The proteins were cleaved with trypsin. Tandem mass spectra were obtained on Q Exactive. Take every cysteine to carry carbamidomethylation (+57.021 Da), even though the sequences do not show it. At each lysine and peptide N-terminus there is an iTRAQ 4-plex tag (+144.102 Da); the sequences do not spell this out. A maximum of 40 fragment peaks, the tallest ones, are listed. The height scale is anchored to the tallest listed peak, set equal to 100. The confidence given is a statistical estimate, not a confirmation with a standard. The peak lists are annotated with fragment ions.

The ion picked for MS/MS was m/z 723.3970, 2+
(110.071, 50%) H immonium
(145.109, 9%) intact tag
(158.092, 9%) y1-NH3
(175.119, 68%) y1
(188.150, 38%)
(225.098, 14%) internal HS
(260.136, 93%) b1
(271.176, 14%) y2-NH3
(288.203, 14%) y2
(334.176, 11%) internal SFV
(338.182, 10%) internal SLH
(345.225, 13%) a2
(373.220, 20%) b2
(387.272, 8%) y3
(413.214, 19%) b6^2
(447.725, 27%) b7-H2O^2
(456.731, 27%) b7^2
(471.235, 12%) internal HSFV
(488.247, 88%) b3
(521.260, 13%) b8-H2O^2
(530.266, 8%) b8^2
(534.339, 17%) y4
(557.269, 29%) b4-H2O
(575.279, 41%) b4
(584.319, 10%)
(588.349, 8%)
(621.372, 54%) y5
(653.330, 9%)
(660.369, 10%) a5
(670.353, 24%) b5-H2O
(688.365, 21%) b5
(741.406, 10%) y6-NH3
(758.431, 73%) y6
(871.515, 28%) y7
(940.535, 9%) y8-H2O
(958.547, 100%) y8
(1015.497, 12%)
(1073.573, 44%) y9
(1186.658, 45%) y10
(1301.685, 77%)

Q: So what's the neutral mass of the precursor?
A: A neutral mass of 1444.779 Da follows from (m/z − 1.00728) × 2.

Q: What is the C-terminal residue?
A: R = arginine.

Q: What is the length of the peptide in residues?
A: It contains 11 residues.

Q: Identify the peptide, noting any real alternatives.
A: DLDSLHSFVLR, very strong, 99%

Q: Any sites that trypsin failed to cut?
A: The peptide contains none.

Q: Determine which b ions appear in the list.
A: b1, b2, b3, b4, b5, b6, b7 and b8.

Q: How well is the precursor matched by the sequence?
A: Calculated m/z: 723.3971; error: -0.1 ppm.

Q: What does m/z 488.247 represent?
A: The ion at m/z 488.247 is b3, corresponding to the first 3 residues (DLD), charge 1+.